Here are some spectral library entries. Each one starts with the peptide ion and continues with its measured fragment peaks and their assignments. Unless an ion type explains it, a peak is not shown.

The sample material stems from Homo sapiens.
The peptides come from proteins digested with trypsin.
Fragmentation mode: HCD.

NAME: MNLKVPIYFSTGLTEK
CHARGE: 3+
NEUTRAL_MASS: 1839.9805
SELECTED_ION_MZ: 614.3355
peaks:
{102.06, 84} [imm. E]
{104.05, 227} [imm. M]
{120.08, 1000} [imm. F]
{129.10, 176} [y1-H2O]
{130.09, 28} [y1-NH3]
{136.08, 873} [imm. Y]
{143.12, 43} [internal GL-CO]
{147.11, 40} [y1]
{171.11, 35} [internal GL]
{183.15, 121} [internal PI-CO]
{211.14, 38} [internal PI]
{215.14, 40} [internal LT]
{235.11, 34} [internal FS]
{246.09, 113} [b2]
{283.14, 115} [internal YF-CO]
{311.14, 28} [internal YF]
{342.20, 123} [b6²⁺]
{359.17, 42} [b3]
{374.21, 42} [internal PIY]
{377.20, 115} [y3]
{487.27, 31} [b4]
{547.31, 174} [y5]
{586.34, 217} [b5]
{648.36, 231} [y6]
{683.39, 95} [b6]
{717.37, 41} [y7-H2O]
{735.39, 581} [y7]
{796.48, 310} [b7]
{882.46, 411} [y8]
{959.54, 142} [b8]
{1045.52, 245} [y9]
{1255.65, 89} [y11]
$$$$
Confidence in the match: 99%

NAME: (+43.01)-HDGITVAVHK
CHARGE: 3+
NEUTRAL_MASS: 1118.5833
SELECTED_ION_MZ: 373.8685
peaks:
{129.10, 388} [y1-H2O]
{130.09, 264} [y1-NH3]
{147.11, 677} [y1]
{153.08, 156} [a1]
{181.07, 341} [b1]
{227.64, 39} [y4²⁺]
{266.16, 438} [y2-H2O]
{272.16, 42} [internal GIT]
{275.12, 71} [b5-H2O²⁺]
{277.18, 47} [y5²⁺]
{284.17, 1000} [y2]
{296.10, 102} [b2]
{308.17, 434} [internal AVH]
{335.11, 36} [b3-H2O]
{353.12, 663} [b3]
{383.24, 257} [y3]
{407.24, 80} [internal VAVH]
{436.27, 93} [y4-H2O]
{438.21, 175} [a4]
{454.28, 853} [y4]
{466.20, 334} [b4]
{549.24, 267} [b5-H2O]
{553.35, 291} [y5]
{567.25, 104} [b5]
{654.39, 74} [y6]
$$$$
Confidence in the match: 99%

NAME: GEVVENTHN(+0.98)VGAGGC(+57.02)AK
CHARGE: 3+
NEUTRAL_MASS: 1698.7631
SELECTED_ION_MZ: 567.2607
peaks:
{102.06, 201} [imm. E]
{110.07, 239} [imm. H]
{129.10, 199} [y1-H2O]
{130.09, 112} [y1-NH3]
{133.04, 38} [imm. C(cam)]
{147.11, 189} [y1]
{159.08, 700} [a2]
{171.15, 252} [internal VV-CO]
{187.07, 901} [b2]
{199.14, 174} [internal VV]
{201.12, 107} [y2-NH3]
{216.10, 105} [internal NT]
{218.15, 56} [y2]
{229.12, 51} [internal EV]
{239.11, 35} [internal TH]
{258.14, 56} [a3]
{286.14, 328} [b3]
{435.20, 37} [y4]
{444.20, 51} [internal VENT]
{486.22, 203} [y10²⁺]
{492.22, 145} [y5]
{536.74, 34} [y11²⁺]
{537.25, 41} [y11²⁺ M+1]
{563.25, 55} [y6]
{593.76, 265} [y12²⁺]
{620.28, 396} [y7]
{649.28, 305} [y13-H2O²⁺]
{658.29, 731} [y13²⁺]
{699.31, 109} [y14-NH3²⁺]
{707.82, 1000} [y14²⁺]
{719.35, 424} [y8]
{748.85, 48} [y15-NH3²⁺]
{757.35, 391} [y15²⁺]
{834.38, 554} [y9]
{971.43, 144} [y10]
{1072.47, 49} [y11]
{1169.49, 34} [y12-NH3]
$$$$
Confidence in the match: 99%

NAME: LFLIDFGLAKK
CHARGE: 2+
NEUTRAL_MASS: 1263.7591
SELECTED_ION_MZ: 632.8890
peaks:
{120.08, 749} [imm. F]
{129.10, 198} [y1-H2O]
{130.09, 68} [y1-NH3]
{143.12, 32} [internal GL-CO]
{147.11, 89} [y1]
{157.13, 20} [internal LA-CO]
{171.11, 22} [internal GL]
{185.13, 31} [internal LA]
{199.18, 239} [internal LI-CO]
{200.14, 77} [internal AK]
{227.18, 71} [internal LI]
{233.16, 1000} [a2]
{242.15, 27} [internal GLA]
{261.16, 946} [b2]
{275.21, 59} [y2]
{320.12, 19} [internal DFG]
{342.20, 19} [internal LID]
{346.24, 64} [y3]
{374.24, 219} [b3]
{433.21, 26} [internal IDFG]
{459.33, 24} [y4]
{502.81, 236} [y9²⁺]
{516.35, 69} [y5]
{576.34, 149} [y10²⁺]
{663.42, 222} [y6]
{778.45, 572} [y7]
{788.44, 28} [b7-H2O]
{891.53, 594} [y8]
{1004.62, 690} [y9]
{1151.68, 82} [y10]
$$$$
Confidence in the match: 99%